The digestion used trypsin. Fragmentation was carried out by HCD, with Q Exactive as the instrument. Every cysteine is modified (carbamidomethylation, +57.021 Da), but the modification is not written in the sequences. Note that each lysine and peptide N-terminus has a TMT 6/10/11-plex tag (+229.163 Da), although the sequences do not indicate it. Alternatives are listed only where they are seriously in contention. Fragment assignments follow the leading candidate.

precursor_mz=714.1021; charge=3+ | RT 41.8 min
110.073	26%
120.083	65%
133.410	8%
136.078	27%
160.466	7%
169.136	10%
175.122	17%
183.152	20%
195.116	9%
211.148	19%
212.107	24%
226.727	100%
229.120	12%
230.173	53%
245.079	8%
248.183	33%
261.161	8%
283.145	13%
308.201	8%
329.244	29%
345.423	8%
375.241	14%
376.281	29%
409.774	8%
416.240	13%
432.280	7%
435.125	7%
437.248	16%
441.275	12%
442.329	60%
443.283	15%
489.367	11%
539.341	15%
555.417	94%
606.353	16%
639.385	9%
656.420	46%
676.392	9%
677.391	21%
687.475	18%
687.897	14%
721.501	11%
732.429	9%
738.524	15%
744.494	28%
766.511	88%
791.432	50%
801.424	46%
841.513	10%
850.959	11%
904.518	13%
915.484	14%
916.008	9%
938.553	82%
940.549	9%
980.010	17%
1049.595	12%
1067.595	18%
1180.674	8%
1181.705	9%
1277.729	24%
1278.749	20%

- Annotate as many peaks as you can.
  y1 = 175.122, y3 = 375.241, y6 = 656.420, y8 = 841.513, y9 = 938.553, y10 = 1067.595, y11 = 1180.674, y12 = 1277.729, y12++ = 639.385, y13++ = 687.897, b1 = 329.244, b2 = 442.329, b3 = 555.417, b5 = 766.511, y10-H2O = 1049.595, a5 = 738.524, int PGQ = 283.145, int PPI = 308.201, int PPIE = 437.248, cleaved tag = 230.173, y12 M+1 = 1278.749

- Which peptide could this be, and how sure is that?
  VLLPNPPIEPGQPAISIR (confidence 0.99)

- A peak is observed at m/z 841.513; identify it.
  m/z 841.513: y8, the last 8 residues (GQPAISIR), charge 1+.